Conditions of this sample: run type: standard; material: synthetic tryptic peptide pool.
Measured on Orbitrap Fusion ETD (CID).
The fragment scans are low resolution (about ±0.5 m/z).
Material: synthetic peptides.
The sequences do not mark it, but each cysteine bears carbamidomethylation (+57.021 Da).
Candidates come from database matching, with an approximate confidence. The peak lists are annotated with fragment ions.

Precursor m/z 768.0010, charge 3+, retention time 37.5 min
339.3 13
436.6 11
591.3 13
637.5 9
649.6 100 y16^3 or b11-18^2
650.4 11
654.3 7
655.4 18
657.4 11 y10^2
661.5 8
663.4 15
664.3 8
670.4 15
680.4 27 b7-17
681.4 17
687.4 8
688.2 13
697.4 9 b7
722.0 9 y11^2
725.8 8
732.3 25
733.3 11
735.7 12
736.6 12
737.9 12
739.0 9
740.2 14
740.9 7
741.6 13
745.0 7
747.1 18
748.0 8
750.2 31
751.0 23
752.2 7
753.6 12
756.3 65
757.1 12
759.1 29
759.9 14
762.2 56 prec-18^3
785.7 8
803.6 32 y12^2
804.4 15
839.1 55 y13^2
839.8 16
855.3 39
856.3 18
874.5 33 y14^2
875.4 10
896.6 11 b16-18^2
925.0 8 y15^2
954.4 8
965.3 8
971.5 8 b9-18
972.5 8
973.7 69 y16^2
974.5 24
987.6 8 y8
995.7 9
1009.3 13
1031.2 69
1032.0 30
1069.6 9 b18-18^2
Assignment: LDQPTAAYEYYDAGNHWCK (confident)
Modifications: only the fixed ones; Elemental formula: C103H140N26O33S; Monoisotopic mass: 2300.9797 Da; Precursor error: +0.6 ppm; Backbone bonds with an ion: 8 of 18; Precursor neutral mass: 2300.981 Da; Cleavage: one end was not made by the enzyme; Order not fixed by the main ion series: L1-Q3, D12-K19